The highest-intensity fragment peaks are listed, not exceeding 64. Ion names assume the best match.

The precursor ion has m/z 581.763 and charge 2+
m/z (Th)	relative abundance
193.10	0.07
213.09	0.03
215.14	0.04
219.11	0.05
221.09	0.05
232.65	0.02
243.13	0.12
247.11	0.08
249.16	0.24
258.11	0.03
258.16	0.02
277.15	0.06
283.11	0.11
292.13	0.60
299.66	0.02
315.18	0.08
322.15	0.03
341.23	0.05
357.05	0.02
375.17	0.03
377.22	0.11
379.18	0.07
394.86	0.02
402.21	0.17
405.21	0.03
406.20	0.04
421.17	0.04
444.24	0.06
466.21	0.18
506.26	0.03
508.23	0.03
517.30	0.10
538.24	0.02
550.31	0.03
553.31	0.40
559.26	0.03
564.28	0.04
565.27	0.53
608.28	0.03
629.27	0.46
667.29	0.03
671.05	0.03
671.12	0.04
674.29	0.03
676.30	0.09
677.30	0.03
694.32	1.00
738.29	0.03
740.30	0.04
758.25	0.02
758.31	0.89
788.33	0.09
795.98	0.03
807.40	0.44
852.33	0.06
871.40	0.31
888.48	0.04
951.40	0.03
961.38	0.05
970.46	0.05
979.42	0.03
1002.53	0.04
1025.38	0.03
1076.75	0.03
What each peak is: 322.15 [y2 +M[Oxidation]R], 379.18 [y3 +G], 466.21 [y4 +S], 629.27 [y5 +Y], 758.31 [y6 +E], 871.40 [y7 +I], 292.13 [b3 +AGY], 405.21 [b4 +I], 258.16 [y2-CH4SO], 315.18 [y3-CH4SO], 402.21 [y4-CH4SO], 565.27 [y5-CH4SO], 694.32 [y6-CH4SO], 740.30 [y6-H2O], 807.40 [y7-CH4SO], 970.46 [y8-CH4SO], 377.22 [a4], 406.20 [int(YIE)]
Peptide: AGYIEYSGM[Oxidation]R, 0.99
Theoretical neutral mass: 1161.5125 Da
Explained intensity: 66%
Backbone bonds with an ion: 6 of 9
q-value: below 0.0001
Organism: Chlorobaculum tepidum
Order not shown by the fragments: A1-Y3, M9-R10

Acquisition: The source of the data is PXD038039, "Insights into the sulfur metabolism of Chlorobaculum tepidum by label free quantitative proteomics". Material from Chlorobaculum tepidum TLS was analysed. Sample conditions: material: whole cell lysate; time: 40 hours post incubation. Cleaved with trypsin. Peptide fragmentation: HCD.